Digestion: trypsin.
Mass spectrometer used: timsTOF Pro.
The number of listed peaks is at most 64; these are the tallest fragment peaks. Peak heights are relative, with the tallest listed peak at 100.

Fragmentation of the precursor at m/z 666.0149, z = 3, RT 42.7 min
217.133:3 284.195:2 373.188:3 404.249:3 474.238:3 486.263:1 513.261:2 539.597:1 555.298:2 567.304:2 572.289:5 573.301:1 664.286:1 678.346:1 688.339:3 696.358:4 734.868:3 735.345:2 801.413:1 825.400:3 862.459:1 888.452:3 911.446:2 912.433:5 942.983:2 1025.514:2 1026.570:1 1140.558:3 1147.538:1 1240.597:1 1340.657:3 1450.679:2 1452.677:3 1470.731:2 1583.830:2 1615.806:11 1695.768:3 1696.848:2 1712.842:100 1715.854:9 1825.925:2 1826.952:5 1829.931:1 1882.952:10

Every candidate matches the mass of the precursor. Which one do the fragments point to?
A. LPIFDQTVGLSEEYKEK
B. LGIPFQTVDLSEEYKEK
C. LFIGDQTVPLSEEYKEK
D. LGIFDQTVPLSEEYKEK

Best fit: B
Matched b and y ions per candidate: 8 for A, 14 for B, 8 for C and 11 for D.

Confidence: 99%
Peak annotations:
b3	284.195
int. PFQ	373.188
y3	404.249
int. PFQT	474.238
y8^2	513.261
int. PFQTV	573.301
y5-H2O	678.346
y5	696.358
y12^2	734.868
y6	825.400
y7	912.433
y8	1025.514
y9	1140.558
y11	1340.657
y13	1615.806
y14	1712.842
y15	1825.925
y16	1882.952